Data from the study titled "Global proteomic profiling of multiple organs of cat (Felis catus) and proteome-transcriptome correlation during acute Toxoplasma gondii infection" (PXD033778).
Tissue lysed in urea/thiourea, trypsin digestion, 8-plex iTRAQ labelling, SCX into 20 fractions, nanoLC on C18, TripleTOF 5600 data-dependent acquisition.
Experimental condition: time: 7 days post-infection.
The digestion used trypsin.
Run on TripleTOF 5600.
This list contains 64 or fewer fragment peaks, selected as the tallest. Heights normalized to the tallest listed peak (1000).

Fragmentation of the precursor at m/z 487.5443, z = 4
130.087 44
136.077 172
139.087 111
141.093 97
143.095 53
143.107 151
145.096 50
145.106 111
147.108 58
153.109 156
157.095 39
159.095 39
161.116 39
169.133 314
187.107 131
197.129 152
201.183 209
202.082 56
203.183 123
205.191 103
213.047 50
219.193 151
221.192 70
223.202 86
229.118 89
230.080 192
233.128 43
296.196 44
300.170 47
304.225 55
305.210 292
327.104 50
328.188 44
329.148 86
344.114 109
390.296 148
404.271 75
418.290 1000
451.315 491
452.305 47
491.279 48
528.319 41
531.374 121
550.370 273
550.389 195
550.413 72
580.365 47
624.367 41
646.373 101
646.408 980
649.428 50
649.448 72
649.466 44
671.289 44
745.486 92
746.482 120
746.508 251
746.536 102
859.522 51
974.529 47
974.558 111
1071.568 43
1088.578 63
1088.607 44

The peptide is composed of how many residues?
Length: 12 residues.

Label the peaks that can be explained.
int(PV-CO): 169.133
int(PV): 197.129
int(LD): 229.118
int(PVV): 296.196
intact tag: 305.210
int(LDV): 328.188
int(DVN): 329.148
a1: 390.296
b1: 418.290
y1: 451.315
b2: 531.374
y2: 550.389
b3: 646.408
y3: 649.448
b4: 745.486
y4: 746.508
b5: 859.522
b6: 974.558
b7-NH3: 1071.568
b7: 1088.578

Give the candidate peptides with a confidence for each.
#1 [+304.2054]-ILDVNDNIPVVK[+304.2054]: 99%

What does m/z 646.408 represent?
That's b3 at m/z 646.408, in other words the first 3 residues (ILD), charge 1+.

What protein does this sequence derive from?
Cadherin domain-containing protein (DSG2, A0ABI7XP77), residues 457 to 468.